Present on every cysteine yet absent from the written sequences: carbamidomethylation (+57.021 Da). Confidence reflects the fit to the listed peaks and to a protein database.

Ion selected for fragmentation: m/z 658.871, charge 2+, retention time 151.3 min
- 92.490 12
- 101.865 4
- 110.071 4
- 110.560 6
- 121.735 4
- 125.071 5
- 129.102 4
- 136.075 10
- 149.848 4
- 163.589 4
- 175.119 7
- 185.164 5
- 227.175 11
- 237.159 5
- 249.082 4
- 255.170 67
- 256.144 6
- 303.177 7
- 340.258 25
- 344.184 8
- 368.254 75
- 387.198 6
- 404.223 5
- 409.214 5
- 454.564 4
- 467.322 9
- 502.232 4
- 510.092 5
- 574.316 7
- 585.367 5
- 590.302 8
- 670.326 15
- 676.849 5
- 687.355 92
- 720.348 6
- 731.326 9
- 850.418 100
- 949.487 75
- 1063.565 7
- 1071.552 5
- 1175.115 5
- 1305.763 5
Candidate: [+27.9949]-LLIVYPWTQR
Conf.: good, 90%
Modifications: formylation on the N-terminus | Molecular formula: C64H97N15O15 | Calculated monoisotopic mass: 1315.7289 Da | Matched intensity: 80% | Backbone bonds with an ion: 8 of 9 | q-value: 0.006 | Measured neutral mass: 1315.727 Da | Residues the ladder does not order: L1-L2
Interpreted peaks:
- 92.490 12 (?)
- 101.865 4 (?)
- 110.071 4 (?)
- 110.560 6 (?)
- 121.735 4 (?)
- 125.071 5 (?)
- 129.102 4 (?)
- 136.075 10 (immonium Y)
- 149.848 4 (?)
- 163.589 4 (?)
- 175.119 7 (y1)
- 185.164 5 (?)
- 227.175 11 (a2)
- 237.159 5 (b2-H2O)
- 249.082 4 (?)
- 255.170 67 (b2)
- 256.144 6 (?)
- 303.177 7 (y2)
- 340.258 25 (a3)
- 344.184 8 (y5++)
- 368.254 75 (b3)
- 387.198 6 (y3-NH3)
- 404.223 5 (y3)
- 409.214 5 (?)
- 454.564 4 (?)
- 467.322 9 (b4)
- 502.232 4 (?)
- 510.092 5 (?)
- 574.316 7 (?)
- 585.367 5 (?)
- 590.302 8 (y4)
- 670.326 15 (y5-NH3)
- 676.849 5 (?)
- 687.355 92 (y5)
- 720.348 6 (?)
- 731.326 9 (?)
- 850.418 100 (y6)
- 949.487 75 (y7)
- 1063.565 7 (?)
- 1071.552 5 (?)
- 1175.115 5 (?)
- 1305.763 5 (?)

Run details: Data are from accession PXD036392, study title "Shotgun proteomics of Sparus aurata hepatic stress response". The material is from Sparus aurata. Sample conditions: material: liver; trial: net handling; time: 45 days. Proteins were subjected to digestion with trypsin. The peptides were measured on Q Exactive.